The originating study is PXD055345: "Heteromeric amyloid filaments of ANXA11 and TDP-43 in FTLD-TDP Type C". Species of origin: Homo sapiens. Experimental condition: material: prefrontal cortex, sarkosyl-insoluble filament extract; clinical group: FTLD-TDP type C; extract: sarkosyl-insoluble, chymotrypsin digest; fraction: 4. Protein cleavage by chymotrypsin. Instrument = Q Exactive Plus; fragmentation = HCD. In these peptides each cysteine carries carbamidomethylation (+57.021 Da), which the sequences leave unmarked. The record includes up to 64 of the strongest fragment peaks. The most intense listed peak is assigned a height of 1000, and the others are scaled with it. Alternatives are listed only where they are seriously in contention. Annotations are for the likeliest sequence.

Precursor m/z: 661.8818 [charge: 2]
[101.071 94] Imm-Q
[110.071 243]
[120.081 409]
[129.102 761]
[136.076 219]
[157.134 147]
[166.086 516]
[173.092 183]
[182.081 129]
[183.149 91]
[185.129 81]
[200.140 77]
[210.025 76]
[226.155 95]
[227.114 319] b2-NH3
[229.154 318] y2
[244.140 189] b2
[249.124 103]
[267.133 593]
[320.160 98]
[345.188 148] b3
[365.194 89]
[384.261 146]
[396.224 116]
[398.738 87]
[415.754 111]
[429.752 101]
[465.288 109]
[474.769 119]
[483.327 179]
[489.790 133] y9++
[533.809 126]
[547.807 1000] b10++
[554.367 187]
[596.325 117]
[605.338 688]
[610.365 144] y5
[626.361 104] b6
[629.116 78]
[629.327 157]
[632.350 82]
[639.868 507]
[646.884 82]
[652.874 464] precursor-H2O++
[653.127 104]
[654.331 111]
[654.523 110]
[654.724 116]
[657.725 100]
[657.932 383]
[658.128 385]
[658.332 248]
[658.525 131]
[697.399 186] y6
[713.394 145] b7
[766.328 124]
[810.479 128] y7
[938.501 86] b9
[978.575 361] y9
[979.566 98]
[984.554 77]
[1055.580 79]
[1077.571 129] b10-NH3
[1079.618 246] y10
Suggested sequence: SRTPALSPQRPL, high
Modifications: none
Molecular formula: C57H99N19O17
Precursor mass error: +1.8 ppm
Share of listed intensity explained: 32%
Bonds covered: 7 of 11
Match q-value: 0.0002
Protein match: Synapsin-2 (SYN2, Q92777)
Organism: Homo sapiens
Observed mass: 1321.749 Da
Residues the ladder does not order: S1-R2, P4-A5, P8-Q9, P11-L12